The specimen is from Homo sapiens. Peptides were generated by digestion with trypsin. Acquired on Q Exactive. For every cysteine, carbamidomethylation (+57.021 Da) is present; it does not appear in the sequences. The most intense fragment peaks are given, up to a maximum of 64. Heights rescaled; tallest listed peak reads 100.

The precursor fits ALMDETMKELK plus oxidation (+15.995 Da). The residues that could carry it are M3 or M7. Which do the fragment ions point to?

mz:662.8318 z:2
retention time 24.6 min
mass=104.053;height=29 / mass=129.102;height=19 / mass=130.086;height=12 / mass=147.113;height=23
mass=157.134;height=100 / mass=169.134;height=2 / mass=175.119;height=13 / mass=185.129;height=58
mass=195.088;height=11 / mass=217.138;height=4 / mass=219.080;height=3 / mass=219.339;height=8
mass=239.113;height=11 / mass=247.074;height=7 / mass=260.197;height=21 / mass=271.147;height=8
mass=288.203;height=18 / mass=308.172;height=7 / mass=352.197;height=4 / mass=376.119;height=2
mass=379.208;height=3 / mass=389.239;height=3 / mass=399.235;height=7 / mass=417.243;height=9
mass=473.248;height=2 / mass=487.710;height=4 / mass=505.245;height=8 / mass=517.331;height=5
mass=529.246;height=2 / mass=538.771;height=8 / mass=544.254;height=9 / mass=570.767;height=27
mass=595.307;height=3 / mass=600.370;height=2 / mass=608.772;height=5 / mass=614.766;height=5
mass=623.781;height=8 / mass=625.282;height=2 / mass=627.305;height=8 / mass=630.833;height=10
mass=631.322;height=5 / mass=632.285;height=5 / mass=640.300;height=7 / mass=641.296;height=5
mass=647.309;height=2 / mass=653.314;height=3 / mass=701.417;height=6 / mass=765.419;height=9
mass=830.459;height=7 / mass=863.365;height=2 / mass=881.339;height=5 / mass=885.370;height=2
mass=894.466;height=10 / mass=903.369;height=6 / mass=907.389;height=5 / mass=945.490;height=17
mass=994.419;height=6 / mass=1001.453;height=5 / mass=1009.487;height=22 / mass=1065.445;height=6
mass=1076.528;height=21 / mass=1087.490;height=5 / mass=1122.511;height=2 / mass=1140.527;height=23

Modification site M7, peptide ALMDETM[Oxidation]KELK. M7 fits y6+ at 765.419, y7+ at 894.466 and y8+ at 1009.487; the alternative, M3, fails to.

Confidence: fairly high
Explained peaks: 104.053 is imm. M, 129.102 is y1-H2O+, 130.086 is y1-NH3+, 147.113 is y1+, 157.134 is a2+, 185.129 is b2+, 219.080 is internal-MD-CO, 247.074 is internal-MD, 260.197 is y2+, 376.119 is internal-MDE, 389.239 is y3+, 473.248 is y8-CH4SO++, 505.245 is y8++, 517.331 is y4+, 538.771 is y9-CH4SO++, 570.767 is y9++, 595.307 is y10-CH4SO++, 600.370 is y5-CH4SO+, 627.305 is y10++, 630.833 is p-CH4SO++, 701.417 is y6-CH4SO+, 765.419 is y6+, 830.459 is y7-CH4SO+, 894.466 is y7+, 945.490 is y8-CH4SO+, 1009.487 is y8+, 1076.528 is y9-CH4SO+, 1122.511 is y9-H2O+, 1140.527 is y9+